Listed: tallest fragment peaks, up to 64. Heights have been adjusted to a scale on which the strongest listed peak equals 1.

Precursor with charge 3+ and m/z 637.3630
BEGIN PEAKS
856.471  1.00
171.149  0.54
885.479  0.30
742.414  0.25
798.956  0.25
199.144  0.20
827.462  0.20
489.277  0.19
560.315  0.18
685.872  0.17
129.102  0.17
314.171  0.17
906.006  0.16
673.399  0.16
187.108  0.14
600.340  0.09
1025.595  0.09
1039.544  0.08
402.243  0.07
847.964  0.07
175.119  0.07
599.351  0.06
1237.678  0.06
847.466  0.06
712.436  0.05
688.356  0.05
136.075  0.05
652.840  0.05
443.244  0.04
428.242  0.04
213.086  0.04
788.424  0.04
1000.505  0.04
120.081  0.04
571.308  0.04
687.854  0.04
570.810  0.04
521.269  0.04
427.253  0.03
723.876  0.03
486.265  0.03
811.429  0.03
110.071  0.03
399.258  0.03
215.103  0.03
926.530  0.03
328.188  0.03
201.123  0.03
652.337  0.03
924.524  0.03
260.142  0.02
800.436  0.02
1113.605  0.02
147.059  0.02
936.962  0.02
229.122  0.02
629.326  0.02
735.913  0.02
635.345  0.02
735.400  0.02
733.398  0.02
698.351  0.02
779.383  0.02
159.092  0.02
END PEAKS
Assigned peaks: 175.12 [y1] | 402.24 [y4] | 489.28 [y5] | 560.32 [y6] | 673.40 [y7] | 788.42 [y8] | 885.48 [y9] | 443.24 [y9^2+] | 1000.51 [y10] | 635.35 [y12^2+] | 685.87 [y13^2+] | 742.41 [y14^2+] | 798.96 [y15^2+] | 856.47 [y16^2+] | 906.01 [y17^2+] | 199.14 [b2] | 314.17 [b3] | 427.25 [b4] | 1025.60 [b9] | 1237.68 [b11] | 847.47 [y16-H2O^2+] | 847.96 [y16-NH3^2+] | 171.15 [a2] | 399.26 [a4] | 187.11 [internal VD-CO] | 213.09 [internal DP] | 215.10 [internal VD] | 328.19 [internal VDL] | 486.27 [internal TRID]
Top candidate: VVDLLTRIDPDLASGVAR (confident, 99%)
Modifications: none
Formula: C83H144N24O27
Mass error: +2.0 ppm
Intensity explained: 74%
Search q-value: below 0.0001
Protein: Catalase (Amuc_2070, B2UPA8)
Species: Akkermansia muciniphila
Neutral mass: 1909.067 Da

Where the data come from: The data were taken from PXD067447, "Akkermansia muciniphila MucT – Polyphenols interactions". Organism(s): Akkermansia muciniphila ATCC BAA-835. The sample: strain: MucT (ATCC BAA-835); material: cells; medium: basal medium; treatment: vehicle control; time: 21 h. Digest: trypsin. Spectra from Orbitrap Exploris 480, fragmentation method HCD.